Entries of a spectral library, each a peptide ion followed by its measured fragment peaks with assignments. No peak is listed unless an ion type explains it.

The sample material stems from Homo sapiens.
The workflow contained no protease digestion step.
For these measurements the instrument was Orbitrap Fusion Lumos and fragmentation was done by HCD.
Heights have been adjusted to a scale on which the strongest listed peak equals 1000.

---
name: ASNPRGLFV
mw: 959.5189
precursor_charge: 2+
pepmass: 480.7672
msms:
  118.087: 297  # y1
  120.081: 848  # imm. F
  131.081: 200  # a2
  159.076: 166  # b2
  265.155: 277  # y2
  668.385: 269  # a7
  688.415: 1000  # y6
  696.379: 428  # b7
  802.460: 500  # y7
  815.452: 205  # a8
  843.451: 421  # b8
  889.491: 193  # y8
Certainty: 0.99

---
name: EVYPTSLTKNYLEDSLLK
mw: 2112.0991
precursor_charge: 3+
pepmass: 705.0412
msms:
  129.102: 302  # y1-H2O
  136.076: 1000  # imm. Y
  147.113: 145  # y1
  171.113: 138  # int(PT-CO)
  199.108: 132  # int(PT)
  201.123: 654  # a2
  211.108: 90  # b2-H2O
  229.117: 316  # b2
  260.197: 106  # y2
  268.129: 87  # int(PTS-H2O)
  286.139: 86  # int(PTS)
  460.314: 133  # y4
  574.647: 254  # y15 3+
  686.372: 77  # y6-H2O
  718.897: 96  # y12 2+
  762.418: 225  # y13 2+
  762.922: 260  # y13 2+ isotope
  812.942: 209  # y14 2+
  813.448: 324  # y14 2+ isotope
  817.466: 246  # y7
  852.961: 122  # y15-NH3 2+
  861.471: 697  # y15 2+
  861.972: 912  # y15 2+ isotope
  942.999: 157  # y16 2+
  943.504: 272  # y16 2+ isotope
  980.522: 111  # y8
  981.529: 115  # y8 isotope
  1094.573: 231  # y9
  1222.675: 121  # y10
  1323.706: 101  # y11
Certainty: 0.99

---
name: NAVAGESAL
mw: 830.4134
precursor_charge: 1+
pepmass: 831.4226
msms:
  129.066: 46  # int(AG)
  158.092: 170  # a2
  159.076: 119  # int(SA)
  171.113: 61  # int(AV)
  186.087: 436  # b2
  187.072: 97  # int(GE)
  203.139: 53  # y2
  217.082: 67  # int(ES)
  256.093: 83  # int(GES-H2O)
  257.161: 123  # a3
  258.108: 139  # int(AGE)
  274.103: 125  # int(GES)
  285.156: 1000  # b3
  290.170: 79  # y3
  339.166: 77  # b4-NH3
  345.140: 193  # int(AGES)
  356.193: 190  # b4
  357.176: 99  # int(VAGE)
  396.187: 76  # b5-NH3
  413.214: 72  # b5
  458.226: 55  # y5-H2O
  514.262: 71  # a6
  525.230: 81  # b6-NH3
  529.261: 76  # y6-H2O
  542.256: 130  # b6
  547.272: 88  # y6
  611.278: 62  # b7-H2O
  629.287: 50  # b7
  682.315: 47  # b8-H2O
Certainty: 0.99

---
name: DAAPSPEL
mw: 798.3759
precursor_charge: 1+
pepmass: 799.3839
msms:
  157.097: 37  # int(PS-CO)
  159.076: 24  # a2
  167.082: 37  # int(PS-H2O)
  169.097: 17  # int(AP)
  185.092: 107  # int(PS)
  187.071: 77  # b2
  199.108: 81  # int(PE-CO)
  227.103: 346  # int(PE)
  238.118: 13  # int(APS-H2O)
  243.134: 53  # y2-H2O
  256.129: 35  # int(APS)
  258.108: 78  # b3
  261.144: 40  # y2
  296.124: 15  # int(SPE-H2O)
  314.135: 23  # int(SPE)
  340.186: 70  # y3-H2O
  355.159: 32  # b4
  358.197: 1000  # y3
  411.187: 102  # int(PSPE)
  414.197: 13  # a5
  424.184: 18  # b5-H2O
  427.219: 16  # y4-H2O
  442.193: 18  # b5
  445.229: 103  # y4
  524.274: 52  # y5-H2O
  542.282: 306  # y5
  595.314: 14  # y6-H2O
  613.319: 37  # y6
Certainty: 0.99

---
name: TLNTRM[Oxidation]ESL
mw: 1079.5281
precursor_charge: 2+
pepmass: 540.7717
msms:
  132.102: 46  # y1
  187.144: 1000  # a2
  201.124: 37  # y2-H2O
  215.139: 248  # b2
  219.134: 94  # y2
  424.700: 37  # y7-H2O 2+
  466.712: 20  # b8-NH3 2+
  490.248: 22  # y8 2+
  531.766: 36  # parent-H2O 2+
  651.314: 56  # y5
  688.365: 49  # y6-CH4SO
  733.368: 21  # b6
  752.361: 129  # y6
  798.408: 38  # b7-CH4SO
  802.406: 435  # y7-CH4SO
  834.412: 20  # a7
  848.393: 96  # y7-H2O
  849.382: 88  # y7-NH3
  862.409: 94  # b7
  866.404: 905  # y7
  931.429: 30  # b8-H2O
  949.441: 65  # b8
  979.485: 38  # y8
Certainty: 0.99